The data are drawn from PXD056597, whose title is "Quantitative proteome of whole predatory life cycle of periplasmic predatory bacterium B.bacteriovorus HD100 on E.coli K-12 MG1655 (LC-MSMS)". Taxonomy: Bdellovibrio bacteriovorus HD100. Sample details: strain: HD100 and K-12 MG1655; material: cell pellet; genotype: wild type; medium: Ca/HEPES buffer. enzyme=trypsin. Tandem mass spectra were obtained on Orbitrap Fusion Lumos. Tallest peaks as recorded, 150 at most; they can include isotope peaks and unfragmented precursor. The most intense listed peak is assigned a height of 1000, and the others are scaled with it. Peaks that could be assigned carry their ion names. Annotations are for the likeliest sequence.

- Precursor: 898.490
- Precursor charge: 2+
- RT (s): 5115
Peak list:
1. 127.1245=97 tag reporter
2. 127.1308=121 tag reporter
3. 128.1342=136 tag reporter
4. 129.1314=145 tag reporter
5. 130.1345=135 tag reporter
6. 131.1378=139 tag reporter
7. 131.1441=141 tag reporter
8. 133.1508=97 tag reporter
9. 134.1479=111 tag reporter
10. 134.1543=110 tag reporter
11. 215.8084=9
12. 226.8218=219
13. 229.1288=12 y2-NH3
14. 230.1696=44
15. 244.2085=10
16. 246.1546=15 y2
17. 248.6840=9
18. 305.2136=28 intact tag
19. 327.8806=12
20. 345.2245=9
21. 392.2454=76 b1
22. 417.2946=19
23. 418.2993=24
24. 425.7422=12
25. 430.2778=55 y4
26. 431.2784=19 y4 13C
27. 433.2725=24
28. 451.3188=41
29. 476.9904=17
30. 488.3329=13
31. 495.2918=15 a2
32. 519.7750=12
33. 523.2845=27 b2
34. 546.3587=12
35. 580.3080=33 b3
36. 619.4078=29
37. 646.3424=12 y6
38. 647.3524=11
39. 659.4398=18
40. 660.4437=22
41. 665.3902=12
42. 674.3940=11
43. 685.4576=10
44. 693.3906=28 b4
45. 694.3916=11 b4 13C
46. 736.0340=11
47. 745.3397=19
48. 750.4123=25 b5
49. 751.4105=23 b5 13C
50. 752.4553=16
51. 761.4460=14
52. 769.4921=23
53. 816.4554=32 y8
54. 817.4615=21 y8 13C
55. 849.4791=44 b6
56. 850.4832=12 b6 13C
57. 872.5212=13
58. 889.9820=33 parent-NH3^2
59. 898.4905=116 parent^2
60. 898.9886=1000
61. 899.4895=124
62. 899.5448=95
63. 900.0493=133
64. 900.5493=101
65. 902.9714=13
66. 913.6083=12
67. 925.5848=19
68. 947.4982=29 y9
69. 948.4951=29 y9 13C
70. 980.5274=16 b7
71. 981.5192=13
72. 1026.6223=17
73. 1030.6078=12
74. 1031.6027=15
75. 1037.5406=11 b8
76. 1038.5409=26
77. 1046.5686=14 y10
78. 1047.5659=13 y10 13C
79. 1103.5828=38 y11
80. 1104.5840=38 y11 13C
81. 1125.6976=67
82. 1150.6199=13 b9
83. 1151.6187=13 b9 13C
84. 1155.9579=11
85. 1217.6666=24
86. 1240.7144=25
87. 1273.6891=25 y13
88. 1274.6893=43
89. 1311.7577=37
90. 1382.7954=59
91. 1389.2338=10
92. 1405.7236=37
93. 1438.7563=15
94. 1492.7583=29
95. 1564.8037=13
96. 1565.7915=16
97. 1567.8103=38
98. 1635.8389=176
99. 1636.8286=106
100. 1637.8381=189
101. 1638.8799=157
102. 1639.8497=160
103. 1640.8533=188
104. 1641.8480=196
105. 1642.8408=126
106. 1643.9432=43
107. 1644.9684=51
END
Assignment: (tmtpro)-SMGLGVMGISEALAR, probability 99%
Formula: C70[13C]7H135N19[15N]2O23S2; Explained intensity: 34%; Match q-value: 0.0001; From protein: Putative UDP-N-acetylglucosamine-2-epimerase NeuC (neuC, Q6MMF3); Residues: 79-93; Order taken from the database: S10-E11, A12-L13, A14-R15